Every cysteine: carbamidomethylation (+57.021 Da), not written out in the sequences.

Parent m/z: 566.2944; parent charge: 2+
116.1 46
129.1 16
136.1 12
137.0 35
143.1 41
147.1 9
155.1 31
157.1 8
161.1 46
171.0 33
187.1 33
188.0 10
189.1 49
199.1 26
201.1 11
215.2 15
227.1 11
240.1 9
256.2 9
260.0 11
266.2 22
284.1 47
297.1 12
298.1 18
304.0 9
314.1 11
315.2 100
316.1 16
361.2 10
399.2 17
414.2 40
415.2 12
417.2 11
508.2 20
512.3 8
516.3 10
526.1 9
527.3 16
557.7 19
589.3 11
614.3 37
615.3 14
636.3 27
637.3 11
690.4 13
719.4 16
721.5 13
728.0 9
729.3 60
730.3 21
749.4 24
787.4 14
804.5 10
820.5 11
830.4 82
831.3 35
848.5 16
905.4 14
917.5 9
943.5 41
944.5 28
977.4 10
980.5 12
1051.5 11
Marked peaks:
y1-H2O 137.0
y1 155.1
a2 161.1
b2-H2O 171.0
b2 189.1
b3-H2O 284.1
y2-H2O 297.1
y2-NH3 298.1
y2 315.2
y3 414.2
y3 M+1 415.2
y4 527.3
y5 614.3
y5 M+1 615.3
y6 729.3
y6 M+1 730.3
y7 830.4
y7 M+1 831.3
y8 943.5
y8 M+1 944.5
b9 977.4
Assignment: STLTDSLVCK[Label:13C(6)15N(2)] [firm]
Calculated monoisotopic mass: 1130.5733 Da; Precursor mass error: +0.9 ppm; Cleavages seen: 8 of 9; Protein match: Elongation factor 2 (EEF2, P13639); Taxon: Homo sapiens; Neutral mass: 1130.574 Da; Residues the ladder does not order: S1-T2

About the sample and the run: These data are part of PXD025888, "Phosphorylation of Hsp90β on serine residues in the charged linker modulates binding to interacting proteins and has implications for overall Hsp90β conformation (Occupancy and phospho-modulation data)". The sample was obtained from Homo sapiens. Run on Orbitrap Fusion. Expect fragment mass errors of up to 0.5 m/z.